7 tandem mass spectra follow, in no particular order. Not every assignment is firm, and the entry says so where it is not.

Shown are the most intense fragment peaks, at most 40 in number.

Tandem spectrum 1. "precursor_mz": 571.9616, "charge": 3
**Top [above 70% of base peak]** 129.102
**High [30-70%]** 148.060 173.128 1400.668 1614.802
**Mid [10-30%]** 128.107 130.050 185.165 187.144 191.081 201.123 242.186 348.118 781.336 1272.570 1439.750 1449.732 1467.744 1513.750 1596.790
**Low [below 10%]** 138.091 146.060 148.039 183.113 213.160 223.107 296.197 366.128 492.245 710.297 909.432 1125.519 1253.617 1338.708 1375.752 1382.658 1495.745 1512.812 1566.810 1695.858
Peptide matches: {"VTLKSFEKAKESW[Dioxidation]E": "90%"}
Precursor mass error: +0.5 ppm
Explained intensity: 55%
Taxon: Homo sapiens
Order taken from the database: S5-E7, K10-S12
Peak annotations:
130.050  y1-H2O
148.060  y1
173.128  a2
183.113  b2-H2O
201.123  b2
242.186  int. LK
296.197  b3-H2O
348.118  y2-H2O
366.128  y2
492.245  int. KSFE
710.297  y5
781.336  y6
909.432  y7
1272.570  y10
1382.658  y11-H2O
1400.668  y11
1495.745  y12-H2O
1513.750  y12
1566.810  b13
1596.790  y13-H2O
1614.802  y13

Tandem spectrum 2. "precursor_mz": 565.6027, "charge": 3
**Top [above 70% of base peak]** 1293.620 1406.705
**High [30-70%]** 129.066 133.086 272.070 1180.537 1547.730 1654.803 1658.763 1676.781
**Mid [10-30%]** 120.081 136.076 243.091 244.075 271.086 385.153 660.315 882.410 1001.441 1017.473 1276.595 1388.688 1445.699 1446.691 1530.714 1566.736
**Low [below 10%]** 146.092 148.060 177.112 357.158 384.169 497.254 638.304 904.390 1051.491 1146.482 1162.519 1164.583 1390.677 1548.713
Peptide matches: not identified

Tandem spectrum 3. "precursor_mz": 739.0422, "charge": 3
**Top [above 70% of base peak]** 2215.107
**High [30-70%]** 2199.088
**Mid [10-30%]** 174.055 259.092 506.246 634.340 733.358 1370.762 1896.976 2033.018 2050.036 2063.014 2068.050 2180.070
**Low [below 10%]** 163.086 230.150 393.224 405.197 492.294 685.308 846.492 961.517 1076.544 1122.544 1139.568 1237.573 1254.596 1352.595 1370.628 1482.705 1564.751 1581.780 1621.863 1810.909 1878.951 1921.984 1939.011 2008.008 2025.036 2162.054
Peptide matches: {"W[Trp->Kynurenin]QHRAKEAQDDLVKTKEE": "90%"}
Precursor mass error: +0.8 ppm
Explained intensity: 71%
Taxon: Homo sapiens
Order taken from the database: H3-Q9
Peak annotations:
163.086  a1
230.150  int. KT
259.092  y2-H2O
405.197  y3
506.246  y4
634.340  y5
685.308  b11^2+
733.358  parent-NH3^3+
846.492  y7
961.517  y8
1076.544  y9
1122.544  b9-NH3
1139.568  b9
1237.573  b10-NH3
1254.596  b10
1352.595  b11-NH3
1482.705  b12
1564.751  b13-NH3
1581.780  b13
1810.909  b15
1878.951  y16-H2O
1896.976  y16
1921.984  b16-NH3
1939.011  b16
2008.008  y17-NH3
2025.036  y17
2050.036  b17-H2O
2068.050  b17
2215.107  parent

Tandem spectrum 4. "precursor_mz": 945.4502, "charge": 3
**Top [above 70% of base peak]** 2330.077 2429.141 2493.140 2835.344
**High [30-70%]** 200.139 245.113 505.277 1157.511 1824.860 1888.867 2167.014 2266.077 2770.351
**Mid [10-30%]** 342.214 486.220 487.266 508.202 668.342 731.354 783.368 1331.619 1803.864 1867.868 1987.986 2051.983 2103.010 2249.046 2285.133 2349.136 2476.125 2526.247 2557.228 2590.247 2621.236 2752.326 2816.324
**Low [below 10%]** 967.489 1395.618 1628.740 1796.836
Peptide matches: {"AAAKYYDAIAC[Carbamidomethyl]LKNLQM[Oxidation]KEQPGSPE plus a sodium ion in place of a proton (+21.982 Da), site not determined": "40%"}
Peak annotations:
200.139  int. AK
245.113  y2
342.214  b4
486.220  y5
487.266  b5-H2O
505.277  b5
668.342  b6
783.368  b7
967.489  b9
1331.619  y12-CH4SO
1395.618  y12
1796.836  y15
1803.864  y16-CH4SO
1867.868  y16
1987.986  y18-CH4SO
2051.983  y18
2103.010  y19-CH4SO
2167.014  y19
2266.077  y20-CH4SO
2285.133  b20-CH4SO
2330.077  y20
2349.136  b20
2429.141  b21-NH3
2476.125  y21-NH3
2493.140  y21
2526.247  b23-CH4SO
2557.228  y22-CH4SO
2590.247  b23
2621.236  y22

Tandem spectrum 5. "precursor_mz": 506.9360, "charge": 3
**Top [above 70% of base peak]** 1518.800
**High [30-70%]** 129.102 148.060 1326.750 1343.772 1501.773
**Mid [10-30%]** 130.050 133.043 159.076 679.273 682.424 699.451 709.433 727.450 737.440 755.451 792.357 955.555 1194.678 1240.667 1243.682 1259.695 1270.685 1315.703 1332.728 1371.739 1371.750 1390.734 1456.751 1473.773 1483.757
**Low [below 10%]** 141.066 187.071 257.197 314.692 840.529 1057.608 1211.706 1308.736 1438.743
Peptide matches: {"ADKKK[Carbamidomethyl]VLDKC[Carbamidomethyl]QE": "25%", "ADK[Carbamidomethyl]KKVLDKC[Carbamidomethyl]QE": "25%", "ADKK[Carbamidomethyl]KVLDKC[Carbamidomethyl]QE": "25%"}
Localization is not certain.
Peak annotations under the best match:
130.050  y1-H2O
133.043  imm. C(cam)
148.060  y1
159.076  a2
187.071  b2
314.692  b5^2+
679.273  y5
699.451  a6
709.433  b6-H2O
727.450  b6
792.357  y6
840.529  b7
955.555  b8
1243.682  b10
1315.703  y10-NH3
1332.728  y10
1371.739  b11
1518.800  parent

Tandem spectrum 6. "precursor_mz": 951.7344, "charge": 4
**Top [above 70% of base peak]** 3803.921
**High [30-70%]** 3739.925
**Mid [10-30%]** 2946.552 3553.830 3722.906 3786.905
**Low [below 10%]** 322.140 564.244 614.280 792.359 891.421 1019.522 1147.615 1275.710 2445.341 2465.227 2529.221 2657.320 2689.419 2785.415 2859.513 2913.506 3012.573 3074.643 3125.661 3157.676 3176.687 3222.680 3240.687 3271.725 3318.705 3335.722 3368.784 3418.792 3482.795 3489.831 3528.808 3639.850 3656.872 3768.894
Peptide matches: {"SYAFNM[Oxidation]KSAVEDEGLKGK[Trimethyl]ISEADKKKVLDKC[Carbamidomethyl]QE": "40%", "SYAFNM[Oxidation]KSAVEDEGLK[Trimethyl]GKISEADKKKVLDKC[Carbamidomethyl]QE": "40%"}
Localization is not certain.
Peak annotations under the best match:
322.140  b3
564.244  y4
792.359  y6
891.421  y7
1019.522  y8
1147.615  y9
1275.710  y10
2445.341  y21
2465.227  b23-CH4SO
2529.221  b23
2657.320  b24
2689.419  y23
2785.415  b25
2859.513  y25
2913.506  b26
2946.552  y26
3012.573  b27
3074.643  y27
3125.661  b28
3157.676  y28-CH4SO
3176.687  b29-CH4SO
3222.680  b29-H2O
3240.687  b29
3271.725  y29-CH4SO
3318.705  y29-NH3
3335.722  y29
3368.784  b30
3418.792  y30-CH4SO
3482.795  y30
3489.831  y31-CH4SO
3528.808  b31
3553.830  y31
3639.850  b32-NH3
3656.872  b32
3803.921  parent

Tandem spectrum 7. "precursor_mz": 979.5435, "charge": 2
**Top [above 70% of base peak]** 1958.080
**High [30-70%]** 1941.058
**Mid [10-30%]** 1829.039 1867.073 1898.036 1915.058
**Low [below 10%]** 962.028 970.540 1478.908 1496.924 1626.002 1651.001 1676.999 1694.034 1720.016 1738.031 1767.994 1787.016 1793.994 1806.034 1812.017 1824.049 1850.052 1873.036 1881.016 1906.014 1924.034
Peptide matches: {"ISQNKRAVRRLRTAC[Carbamidomethyl]E": "60%"}
Peak annotations:
970.540  parent-H2O^2+
1478.908  b12
1651.001  b14
1793.994  b15-NH3
1958.080  parent

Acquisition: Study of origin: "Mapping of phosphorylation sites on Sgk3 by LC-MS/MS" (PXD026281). In terms of species, the sample is from Homo sapiens. Sample conditions: strain: HEK 293T cells (expression host); material: purified recombinant Sgk3 protein; extract: GluC digest. Digestion enzyme: Glu-C. Spectrometer: Q Exactive. The software merged each recognised isotope cluster into one peak at charge 1.